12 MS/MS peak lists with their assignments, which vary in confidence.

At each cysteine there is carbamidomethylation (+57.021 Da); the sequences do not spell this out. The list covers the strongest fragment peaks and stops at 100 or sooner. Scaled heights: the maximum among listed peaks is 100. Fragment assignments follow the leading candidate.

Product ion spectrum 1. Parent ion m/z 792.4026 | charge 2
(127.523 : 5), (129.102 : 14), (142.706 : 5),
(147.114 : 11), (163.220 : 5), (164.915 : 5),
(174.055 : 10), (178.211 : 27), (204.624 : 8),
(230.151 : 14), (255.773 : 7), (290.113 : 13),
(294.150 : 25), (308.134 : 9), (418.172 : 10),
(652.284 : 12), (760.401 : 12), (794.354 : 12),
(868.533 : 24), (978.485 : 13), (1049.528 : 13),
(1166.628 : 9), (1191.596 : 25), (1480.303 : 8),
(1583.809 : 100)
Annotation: 1583.809 = precursor, 294.150 = y2, 1191.596 = b12, 868.533 = y10-CH4SO, 230.151 = y2-CH4SO, 129.102 = y1-H2O, 1049.528 = b10, 290.113 = b2, 978.485 = b9, 760.401 = precursor-CH4SO^2, 652.284 = b5, 794.354 = b7, 147.114 = y1, 418.172 = b3, 1166.628 = y12
Possible peptides: {"AW(+31.99)QPHAALAAAAVM(+15.99)K": 0.90}
Formula: C70H110N20O20S
Theoretical neutral mass: 1582.7926 Da
Share of listed intensity explained: 77%
Order not shown by the fragments: A1-W2, P4-H5, L8-A9

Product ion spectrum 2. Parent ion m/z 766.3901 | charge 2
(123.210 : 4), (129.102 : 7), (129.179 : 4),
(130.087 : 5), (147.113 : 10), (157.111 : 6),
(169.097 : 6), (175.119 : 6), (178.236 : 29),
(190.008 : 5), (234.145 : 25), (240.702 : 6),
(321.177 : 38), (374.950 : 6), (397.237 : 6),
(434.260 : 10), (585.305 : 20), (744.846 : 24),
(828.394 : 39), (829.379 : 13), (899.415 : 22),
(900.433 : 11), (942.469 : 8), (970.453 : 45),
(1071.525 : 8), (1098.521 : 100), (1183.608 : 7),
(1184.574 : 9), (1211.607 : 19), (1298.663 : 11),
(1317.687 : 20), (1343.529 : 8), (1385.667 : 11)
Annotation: 1098.521 = b11, 970.453 = b10, 828.394 = b8, 321.177 = y3, 234.145 = y2, 899.415 = b9, 585.305 = b5, 1317.687 = y13, 1211.607 = b12, 1385.667 = b14, 147.113 = y1, 434.260 = y4, 942.469 = a10, 1183.608 = a12, 129.102 = y1-H2O, 130.087 = y1-NH3
Possible peptides: {"VDRVDGADAAQISSK": 0.99}
Formula: C62H106N20O25
Theoretical neutral mass: 1530.7638 Da
Share of listed intensity explained: 70%
Order not shown by the fragments: V1-D2, R3-D5, G6-D8

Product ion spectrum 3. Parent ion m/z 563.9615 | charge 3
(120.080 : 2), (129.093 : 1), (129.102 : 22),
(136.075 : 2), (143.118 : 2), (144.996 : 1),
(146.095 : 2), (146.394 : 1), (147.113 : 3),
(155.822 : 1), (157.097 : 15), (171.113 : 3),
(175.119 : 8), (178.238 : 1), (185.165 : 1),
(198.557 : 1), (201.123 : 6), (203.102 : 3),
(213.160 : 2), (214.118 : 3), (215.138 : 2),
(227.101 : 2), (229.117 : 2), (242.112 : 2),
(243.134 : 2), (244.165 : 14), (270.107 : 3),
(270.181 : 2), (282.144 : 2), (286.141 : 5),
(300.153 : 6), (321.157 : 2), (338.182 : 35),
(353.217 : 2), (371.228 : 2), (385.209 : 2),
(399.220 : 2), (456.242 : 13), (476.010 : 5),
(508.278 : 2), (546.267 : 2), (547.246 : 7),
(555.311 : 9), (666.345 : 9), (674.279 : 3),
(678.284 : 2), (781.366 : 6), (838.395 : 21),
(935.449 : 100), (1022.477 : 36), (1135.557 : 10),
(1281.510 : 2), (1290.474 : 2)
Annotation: 935.449 = y9, 1022.477 = y10, 129.102 = a2, 838.395 = y8, 157.097 = b2, 244.165 = y2, 456.242 = b5, 1135.557 = y11, 555.311 = b6, 666.345 = y6, 300.153 = int EVA, 201.123 = int IS, 781.366 = y7, 286.141 = b3, 147.113 = y1, 270.107 = int PGD, 171.113 = int VA, 203.102 = int TT, 282.144 = int EVA-H2O, 371.228 = int AVIS, 143.118 = int VA-CO, 508.278 = y4, 385.209 = b4, 399.220 = int VEVA, 270.181 = int VAV, 229.117 = int VE, 242.112 = int SPG, 213.160 = int VI, 136.075 = immonium Y, 185.165 = int VI-CO
Possible peptides: {"GVEVAVISPGDGTTYPK": 0.99}
Formula: C75H120N18O26
Theoretical neutral mass: 1688.8621 Da
Share of listed intensity explained: 77%
Order not shown by the fragments: G1-V2, G12-T13, T14-Y15

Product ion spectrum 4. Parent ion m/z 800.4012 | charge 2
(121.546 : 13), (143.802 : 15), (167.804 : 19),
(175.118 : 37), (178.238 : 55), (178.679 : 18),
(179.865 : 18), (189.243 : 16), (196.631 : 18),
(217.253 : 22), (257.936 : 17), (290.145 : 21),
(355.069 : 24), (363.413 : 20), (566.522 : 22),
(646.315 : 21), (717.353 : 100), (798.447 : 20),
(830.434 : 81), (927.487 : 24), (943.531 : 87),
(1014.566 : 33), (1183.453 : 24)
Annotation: 717.353 = y6, 943.531 = y8, 830.434 = y7, 175.118 = y1, 1014.566 = y9, 646.315 = y5, 290.145 = y2
Possible peptides: {"VENNEALIAQLN(+0.98)DR": 0.95}
Formula: C66H110N20O26
Theoretical neutral mass: 1598.7900 Da
Share of listed intensity explained: 52%
Order not shown by the fragments: V1-E5, Q10-N12

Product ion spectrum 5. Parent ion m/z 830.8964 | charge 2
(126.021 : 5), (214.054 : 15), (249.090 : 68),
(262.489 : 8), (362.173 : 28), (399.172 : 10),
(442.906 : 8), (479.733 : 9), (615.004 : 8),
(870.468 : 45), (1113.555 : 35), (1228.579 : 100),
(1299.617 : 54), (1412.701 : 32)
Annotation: 1228.579 = y10, 249.090 = b2, 1299.617 = y11, 870.468 = y7, 1113.555 = y9, 1412.701 = y12, 362.173 = b3
Possible peptides: {"TM(+15.99)IAN(+0.98)NEPLENLER": 0.90}
Formula: C68H113N19O27S
Theoretical neutral mass: 1659.7774 Da
Share of listed intensity explained: 86%
Order not shown by the fragments: T1-M2, N6-E7, P8-R14

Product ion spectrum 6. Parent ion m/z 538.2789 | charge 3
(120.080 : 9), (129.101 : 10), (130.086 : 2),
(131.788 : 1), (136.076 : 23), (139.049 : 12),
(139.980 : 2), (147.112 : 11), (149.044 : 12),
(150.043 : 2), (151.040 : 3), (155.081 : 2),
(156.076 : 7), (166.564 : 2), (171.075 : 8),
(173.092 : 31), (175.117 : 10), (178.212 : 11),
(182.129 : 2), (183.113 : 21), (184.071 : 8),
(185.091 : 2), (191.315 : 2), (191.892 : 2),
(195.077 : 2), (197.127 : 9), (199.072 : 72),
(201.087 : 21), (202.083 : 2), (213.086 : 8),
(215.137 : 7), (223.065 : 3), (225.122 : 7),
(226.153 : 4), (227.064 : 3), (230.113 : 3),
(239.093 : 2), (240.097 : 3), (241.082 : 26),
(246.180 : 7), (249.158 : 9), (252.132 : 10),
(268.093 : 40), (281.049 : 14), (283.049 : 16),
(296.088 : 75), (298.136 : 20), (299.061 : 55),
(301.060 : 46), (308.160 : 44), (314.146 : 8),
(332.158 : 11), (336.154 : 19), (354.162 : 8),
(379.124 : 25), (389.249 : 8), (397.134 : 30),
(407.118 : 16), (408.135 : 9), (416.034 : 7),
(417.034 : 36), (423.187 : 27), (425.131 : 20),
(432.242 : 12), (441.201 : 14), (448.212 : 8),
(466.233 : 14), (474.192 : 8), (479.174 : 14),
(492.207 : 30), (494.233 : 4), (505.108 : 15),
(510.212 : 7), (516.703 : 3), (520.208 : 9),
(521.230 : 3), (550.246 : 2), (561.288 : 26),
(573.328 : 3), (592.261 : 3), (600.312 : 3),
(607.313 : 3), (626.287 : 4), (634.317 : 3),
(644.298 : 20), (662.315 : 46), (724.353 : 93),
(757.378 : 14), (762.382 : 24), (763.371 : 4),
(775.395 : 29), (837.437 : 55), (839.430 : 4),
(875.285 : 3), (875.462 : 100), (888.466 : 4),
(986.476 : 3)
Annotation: 724.353 = y6, 837.437 = y7, 662.315 = b6, 775.395 = b7, 561.288 = y5, 136.076 = immonium Y, 644.298 = b6-H2O, 757.378 = b7-H2O, 479.174 = int YEDA, 432.242 = y4, 147.112 = y1, 332.158 = int PSF, 129.101 = y1-H2O, 408.135 = int YED, 120.080 = immonium F, 354.162 = y6-NH3^2, 314.146 = int PSF-H2O, 246.180 = y2, 888.466 = b8, 634.317 = a6, 130.086 = y1-NH3
Possible peptides: {"DSKPSFILYEDAVK as its M+1 isotope": 0.99}
Formula: C74H114N16O24
Theoretical neutral mass: 1610.8192 Da
Share of listed intensity explained: 27%
Order not shown by the fragments: D1-F6, D11-A12

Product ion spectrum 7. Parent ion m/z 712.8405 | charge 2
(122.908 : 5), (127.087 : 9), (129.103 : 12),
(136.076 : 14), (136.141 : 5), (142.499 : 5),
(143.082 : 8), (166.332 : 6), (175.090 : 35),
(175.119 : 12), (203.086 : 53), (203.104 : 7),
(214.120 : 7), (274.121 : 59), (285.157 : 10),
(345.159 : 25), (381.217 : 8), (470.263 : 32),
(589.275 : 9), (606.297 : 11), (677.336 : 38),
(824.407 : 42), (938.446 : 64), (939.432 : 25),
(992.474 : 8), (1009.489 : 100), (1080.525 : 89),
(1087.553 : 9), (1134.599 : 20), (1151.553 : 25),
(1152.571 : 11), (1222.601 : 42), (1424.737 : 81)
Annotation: 1009.489 = y8, 1080.525 = y9, 938.446 = y7, 274.121 = b3, 203.086 = b2, 1222.601 = y11, 824.407 = y6, 677.336 = y5, 175.090 = a2, 1151.553 = y10, 345.159 = b4, 175.119 = y1, 606.297 = y4, 285.157 = int AAAA, 589.275 = y4-NH3, 992.474 = y8-NH3, 143.082 = int AA, 214.120 = int VN
Possible peptides: {"AMAAAANFAW(+31.99)VNR": 0.85, "another sequence or form": 0.15}
Formula: C62H93N19O18S
Theoretical neutral mass: 1423.6667 Da
Share of listed intensity explained: 72%
Order not shown by the fragments: A1-M2, W10-N12

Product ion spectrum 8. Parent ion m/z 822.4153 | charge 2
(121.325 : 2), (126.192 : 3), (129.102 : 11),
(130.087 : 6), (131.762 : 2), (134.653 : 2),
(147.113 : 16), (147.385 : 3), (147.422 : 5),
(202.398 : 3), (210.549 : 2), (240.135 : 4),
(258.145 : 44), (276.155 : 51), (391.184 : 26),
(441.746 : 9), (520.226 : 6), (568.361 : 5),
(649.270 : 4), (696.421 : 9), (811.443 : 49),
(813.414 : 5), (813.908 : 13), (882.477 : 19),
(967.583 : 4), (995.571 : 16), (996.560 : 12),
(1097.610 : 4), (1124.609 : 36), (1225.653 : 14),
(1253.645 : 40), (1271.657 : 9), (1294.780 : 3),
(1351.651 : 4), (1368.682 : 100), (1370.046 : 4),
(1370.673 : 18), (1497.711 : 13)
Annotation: 1368.682 = b12, 276.155 = y2, 811.443 = b7, 258.145 = y2-H2O, 1253.645 = b11, 1124.609 = b10, 391.184 = y3, 882.477 = b8, 995.571 = b9, 147.113 = y1, 1225.653 = a11, 1497.711 = b13, 813.908 = precursor-NH3^2, 129.102 = y1-H2O, 696.421 = b6, 441.746 = b8^2, 520.226 = y4, 130.087 = y1-NH3, 813.414 = precursor-H2O^2, 568.361 = b5, 1351.651 = b12-NH3, 649.270 = y5
Possible peptides: {"RQVALQDALEEN(+0.98)EK": 0.99}
Formula: C68H114N20O27
Theoretical neutral mass: 1642.8162 Da
Share of listed intensity explained: 86%
Order not shown by the fragments: R1-L5

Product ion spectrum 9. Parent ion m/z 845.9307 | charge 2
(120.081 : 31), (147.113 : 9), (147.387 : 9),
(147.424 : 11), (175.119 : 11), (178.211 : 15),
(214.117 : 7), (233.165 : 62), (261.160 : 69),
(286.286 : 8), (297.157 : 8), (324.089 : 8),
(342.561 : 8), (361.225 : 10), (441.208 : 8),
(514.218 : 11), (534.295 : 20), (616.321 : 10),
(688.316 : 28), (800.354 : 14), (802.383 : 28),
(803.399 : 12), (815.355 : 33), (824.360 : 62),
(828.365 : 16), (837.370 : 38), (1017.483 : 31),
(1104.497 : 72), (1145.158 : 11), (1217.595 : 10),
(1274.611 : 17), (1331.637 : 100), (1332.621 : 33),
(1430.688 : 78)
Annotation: 1331.637 = y13, 1430.688 = y14, 1104.497 = y10, 261.160 = b2, 233.165 = a2, 1017.483 = y9, 120.081 = immonium F, 688.316 = y6, 1274.611 = y12, 1217.595 = y11, 147.113 = y1, 214.117 = int VGG
Possible peptides: {"IFVGGLSSEISD(-18.01)DEIK": 0.30, "IFVGGLSSEISDD(-18.01)EIK": 0.25, "IFVGGLSSEIS(-18.01)DDEIK": 0.20, "IFVGGLSSEISDDE(-18.01)IK": 0.15}

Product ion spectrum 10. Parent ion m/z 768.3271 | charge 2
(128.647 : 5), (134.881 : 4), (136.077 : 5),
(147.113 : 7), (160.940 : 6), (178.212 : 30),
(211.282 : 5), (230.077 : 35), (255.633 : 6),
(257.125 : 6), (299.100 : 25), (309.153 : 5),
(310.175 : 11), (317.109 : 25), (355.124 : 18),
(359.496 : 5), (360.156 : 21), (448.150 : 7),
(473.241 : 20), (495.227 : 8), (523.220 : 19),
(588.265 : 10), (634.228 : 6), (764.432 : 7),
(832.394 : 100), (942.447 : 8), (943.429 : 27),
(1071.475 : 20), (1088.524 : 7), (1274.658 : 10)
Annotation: 832.394 = y6, 230.077 = b2, 943.429 = y7-NH3, 317.109 = b3, 299.100 = b3-H2O, 360.156 = int PFD, 473.241 = y3, 1071.475 = y8-NH3, 523.220 = int PFDY, 310.175 = y2, 588.265 = y4, 942.447 = y7-H2O, 147.113 = y1, 1088.524 = y8, 448.150 = b4, 257.125 = int QQ, 136.077 = immonium Y
Possible peptides: {"N(+0.98)NSMQQPFDYYK": 0.70, "NN(+0.98)SMQQPFDYYK": 0.30}

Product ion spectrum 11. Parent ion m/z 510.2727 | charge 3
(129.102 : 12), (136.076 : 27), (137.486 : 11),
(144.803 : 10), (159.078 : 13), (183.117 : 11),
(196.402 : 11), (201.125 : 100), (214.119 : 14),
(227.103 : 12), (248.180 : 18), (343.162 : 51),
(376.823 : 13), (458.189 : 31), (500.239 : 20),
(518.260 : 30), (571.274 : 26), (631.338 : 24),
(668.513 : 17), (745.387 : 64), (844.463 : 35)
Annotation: 201.125 = a2, 745.387 = y6, 343.162 = b3, 458.189 = b4, 518.260 = y4, 571.274 = b5, 631.338 = y5, 214.119 = int VN, 129.102 = y1-H2O
Possible peptides: {"DLNDLIVNIEQNK as its M+1 isotope": 0.99}
Formula: C65H110N18O24
Theoretical neutral mass: 1526.7940 Da
Share of listed intensity explained: 64%
Order not shown by the fragments: D1-N3, I6-V7, E10-K13

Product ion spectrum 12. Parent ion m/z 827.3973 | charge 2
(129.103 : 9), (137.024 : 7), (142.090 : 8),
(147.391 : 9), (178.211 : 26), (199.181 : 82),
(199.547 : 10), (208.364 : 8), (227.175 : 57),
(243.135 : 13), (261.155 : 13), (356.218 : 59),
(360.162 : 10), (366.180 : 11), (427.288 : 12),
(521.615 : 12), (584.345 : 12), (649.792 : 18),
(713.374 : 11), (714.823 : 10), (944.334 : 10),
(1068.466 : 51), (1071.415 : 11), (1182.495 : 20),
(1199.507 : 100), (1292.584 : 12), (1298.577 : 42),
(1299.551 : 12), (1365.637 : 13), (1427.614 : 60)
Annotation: 1199.507 = y10, 199.181 = a2, 1427.614 = y12, 356.218 = b3, 227.175 = b2, 1068.466 = y9, 1298.577 = y11, 649.792 = y11^2, 243.135 = int LE, 261.155 = y2, 1292.584 = b11, 129.103 = y1-H2O
Possible peptides: {"ILEVMQQEANNTNK plus a sodium ion in place of a proton (+21.982 Da), site not determined": 0.40, "another sequence or form": 0.60}

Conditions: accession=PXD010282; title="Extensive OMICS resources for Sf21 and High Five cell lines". Species listed for the study: Spodoptera frugiperda and Trichoplusia ni. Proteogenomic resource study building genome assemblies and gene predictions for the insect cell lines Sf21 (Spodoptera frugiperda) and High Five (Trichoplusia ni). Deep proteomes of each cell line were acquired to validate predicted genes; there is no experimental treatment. Protease used: trypsin. Fragment m/z values are singly charged equivalents where a charge could be assigned, and as recorded otherwise.